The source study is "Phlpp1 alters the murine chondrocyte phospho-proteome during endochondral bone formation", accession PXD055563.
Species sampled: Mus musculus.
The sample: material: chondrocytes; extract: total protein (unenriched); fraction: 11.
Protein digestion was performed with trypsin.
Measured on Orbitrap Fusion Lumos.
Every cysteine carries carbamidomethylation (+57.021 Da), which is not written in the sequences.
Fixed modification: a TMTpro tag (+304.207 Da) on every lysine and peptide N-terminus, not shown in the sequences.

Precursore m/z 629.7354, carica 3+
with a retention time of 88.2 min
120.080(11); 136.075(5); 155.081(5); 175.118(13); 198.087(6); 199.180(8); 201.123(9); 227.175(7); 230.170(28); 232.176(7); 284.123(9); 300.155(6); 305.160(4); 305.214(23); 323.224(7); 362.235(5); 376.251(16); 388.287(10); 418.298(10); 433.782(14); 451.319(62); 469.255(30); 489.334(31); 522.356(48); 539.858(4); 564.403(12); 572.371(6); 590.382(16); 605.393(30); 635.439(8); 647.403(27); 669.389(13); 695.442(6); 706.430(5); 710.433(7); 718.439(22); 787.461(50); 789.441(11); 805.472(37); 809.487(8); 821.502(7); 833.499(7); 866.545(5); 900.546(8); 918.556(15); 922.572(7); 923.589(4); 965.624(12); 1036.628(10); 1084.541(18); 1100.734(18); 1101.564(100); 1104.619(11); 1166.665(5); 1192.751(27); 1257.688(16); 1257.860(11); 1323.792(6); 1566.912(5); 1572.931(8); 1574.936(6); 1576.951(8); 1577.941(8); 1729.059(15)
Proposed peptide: KEVLNMLK
Certainty: almost certain
Modified residues: only the fixed ones; Precursor mass error: -0.1 ppm; Share of listed intensity explained: 19%; Backbone bonds with an ion: 6 of 7; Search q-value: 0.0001; Protein's organism: Mus musculus; Precursor neutral mass: 1886.184 Da
Annotated peaks:
120.080(11) "?"; 136.075(5) "?"; 155.081(5) "?"; 175.118(13) "?"; 198.087(6) "?"; 199.180(8) "?"; 201.123(9) "?"; 227.175(7) "?"; 230.170(28) "?"; 232.176(7) "?"; 284.123(9) "?"; 300.155(6) "?"; 305.160(4) "?"; 305.214(23) "whole tag"; 323.224(7) "?"; 362.235(5) "?"; 376.251(16) "?"; 388.287(10) "?"; 418.298(10) "?"; 433.782(14) "b_2^2+"; 451.319(62) "y_1"; 469.255(30) "?"; 489.334(31) "?"; 522.356(48) "?"; 539.858(4) "b_4^2+"; 564.403(12) "y_2"; 572.371(6) "?"; 590.382(16) "?"; 605.393(30) "?"; 635.439(8) "?"; 647.403(27) "?"; 669.389(13) "?"; 695.442(6) "y_3"; 706.430(5) "?"; 710.433(7) "b_7-NH3^2+"; 718.439(22) "?"; 787.461(50) "?"; 789.441(11) "?"; 805.472(37) "?"; 809.487(8) "y_4"; 821.502(7) "?"; 833.499(7) "?"; 866.545(5) "?"; 900.546(8) "?"; 918.556(15) "?"; 922.572(7) "y_5"; 923.589(4) "?"; 965.624(12) "b_3"; 1036.628(10) "?"; 1084.541(18) "?"; 1100.734(18) "?"; 1101.564(100) "?"; 1104.619(11) "?"; 1166.665(5) "?"; 1192.751(27) "b_5"; 1257.688(16) "?"; 1257.860(11) "?"; 1323.792(6) "b_6"; 1566.912(5) "?"; 1572.931(8) "?"; 1574.936(6) "?"; 1576.951(8) "?"; 1577.941(8) "?"; 1729.059(15) "?"